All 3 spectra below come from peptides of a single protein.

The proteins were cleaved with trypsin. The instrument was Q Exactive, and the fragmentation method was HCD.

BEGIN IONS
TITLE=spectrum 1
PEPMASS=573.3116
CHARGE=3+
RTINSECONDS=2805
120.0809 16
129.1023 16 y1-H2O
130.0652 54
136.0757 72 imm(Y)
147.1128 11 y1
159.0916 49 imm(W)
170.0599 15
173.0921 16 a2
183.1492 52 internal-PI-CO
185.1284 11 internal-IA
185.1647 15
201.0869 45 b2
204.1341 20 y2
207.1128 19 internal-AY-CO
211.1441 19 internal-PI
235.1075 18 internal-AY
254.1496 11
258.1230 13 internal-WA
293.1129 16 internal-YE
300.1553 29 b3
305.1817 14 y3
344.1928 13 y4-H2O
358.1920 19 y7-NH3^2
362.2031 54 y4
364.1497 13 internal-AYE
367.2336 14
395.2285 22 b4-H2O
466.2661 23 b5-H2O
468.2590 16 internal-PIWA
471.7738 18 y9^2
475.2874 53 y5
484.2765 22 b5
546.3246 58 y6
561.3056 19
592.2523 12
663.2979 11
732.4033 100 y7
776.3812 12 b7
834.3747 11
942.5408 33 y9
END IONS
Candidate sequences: {"EAVIAYEPIWAIGTGK": "99%"}

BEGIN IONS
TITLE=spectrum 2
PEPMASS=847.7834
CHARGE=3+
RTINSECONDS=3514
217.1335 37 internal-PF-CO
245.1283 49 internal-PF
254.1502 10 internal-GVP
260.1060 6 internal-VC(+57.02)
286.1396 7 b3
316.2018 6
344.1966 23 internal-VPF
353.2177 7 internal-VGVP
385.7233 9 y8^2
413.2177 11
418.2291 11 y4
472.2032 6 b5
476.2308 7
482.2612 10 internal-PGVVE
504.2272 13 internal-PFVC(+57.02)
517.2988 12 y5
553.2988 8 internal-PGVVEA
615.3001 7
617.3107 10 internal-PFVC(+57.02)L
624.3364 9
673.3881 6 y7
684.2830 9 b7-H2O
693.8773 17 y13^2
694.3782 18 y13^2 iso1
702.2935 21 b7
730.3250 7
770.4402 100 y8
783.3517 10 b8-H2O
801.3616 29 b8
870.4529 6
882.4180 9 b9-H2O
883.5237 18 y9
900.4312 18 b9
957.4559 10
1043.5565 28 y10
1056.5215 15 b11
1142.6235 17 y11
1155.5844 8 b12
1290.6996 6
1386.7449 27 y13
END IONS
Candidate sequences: {"VADADTEVVVGVPFVC(+57.02)LPGVVEAAK": "99%"}

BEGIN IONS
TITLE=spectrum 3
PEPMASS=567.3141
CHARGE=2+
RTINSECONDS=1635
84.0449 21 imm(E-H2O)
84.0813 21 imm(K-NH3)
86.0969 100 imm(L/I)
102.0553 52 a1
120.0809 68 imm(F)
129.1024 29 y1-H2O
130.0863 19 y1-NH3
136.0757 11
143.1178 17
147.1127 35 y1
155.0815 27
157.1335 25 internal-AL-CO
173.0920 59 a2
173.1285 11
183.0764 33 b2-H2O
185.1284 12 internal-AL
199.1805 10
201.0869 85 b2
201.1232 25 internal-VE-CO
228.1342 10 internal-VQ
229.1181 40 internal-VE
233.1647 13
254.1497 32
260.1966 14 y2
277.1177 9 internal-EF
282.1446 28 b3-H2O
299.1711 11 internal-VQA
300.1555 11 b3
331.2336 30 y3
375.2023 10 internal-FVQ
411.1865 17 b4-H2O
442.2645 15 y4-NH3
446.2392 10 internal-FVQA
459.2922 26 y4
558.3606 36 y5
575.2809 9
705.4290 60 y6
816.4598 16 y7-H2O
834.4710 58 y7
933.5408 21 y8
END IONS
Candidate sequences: {"EAVEFVQALK": "99%"}

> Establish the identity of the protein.
Triosephosphate isomerase (tpiA, A3DBQ1, Acetivibrio thermocellus).

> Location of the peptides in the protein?
EAVEFVQALK (19-28), VADADTEVVVGVPFVCLPGVVEAAK (31-55), EAVIAYEPIWAIGTGK (161-176).

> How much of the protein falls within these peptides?
51 of 251 residues covered (20%).